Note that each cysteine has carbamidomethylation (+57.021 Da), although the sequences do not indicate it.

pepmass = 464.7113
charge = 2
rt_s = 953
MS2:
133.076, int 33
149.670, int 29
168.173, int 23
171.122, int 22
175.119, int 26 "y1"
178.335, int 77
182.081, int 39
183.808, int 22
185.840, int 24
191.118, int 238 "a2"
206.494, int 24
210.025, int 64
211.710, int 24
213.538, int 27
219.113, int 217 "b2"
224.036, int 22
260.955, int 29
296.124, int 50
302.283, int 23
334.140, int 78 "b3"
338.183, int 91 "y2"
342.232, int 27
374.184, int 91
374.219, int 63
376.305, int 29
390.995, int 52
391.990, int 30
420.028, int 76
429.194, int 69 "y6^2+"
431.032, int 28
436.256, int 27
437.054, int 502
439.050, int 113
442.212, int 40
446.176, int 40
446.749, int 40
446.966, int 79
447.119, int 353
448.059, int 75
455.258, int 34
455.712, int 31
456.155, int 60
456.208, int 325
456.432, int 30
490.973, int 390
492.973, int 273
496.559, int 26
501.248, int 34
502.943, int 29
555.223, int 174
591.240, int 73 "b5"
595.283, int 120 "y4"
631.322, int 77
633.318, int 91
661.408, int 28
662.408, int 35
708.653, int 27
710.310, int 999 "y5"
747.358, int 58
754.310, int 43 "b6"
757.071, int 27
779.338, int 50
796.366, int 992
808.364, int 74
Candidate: AFDEQYR - 0.95
Molecular formula: C41H57N11O14
Share of listed intensity explained: 28%
Bonds covered: 5 of 6
Measured neutral mass: 927.408 Da
Order not fixed by the main ion series: E4-Q5

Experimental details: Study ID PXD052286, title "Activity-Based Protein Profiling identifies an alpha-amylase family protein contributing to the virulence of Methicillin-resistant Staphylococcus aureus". The sample was prepared from Staphylococcus aureus. Sample details: strain: USA300 JE2; material: cells; medium: tryptic soy agar with 100 mM MgCl2; time: 24 h growth; extract: streptavidin enrichment of probe-labelled proteins. The proteins underwent trypsin digestion. MS2 spectra: CID, acquired on LTQ Orbitrap.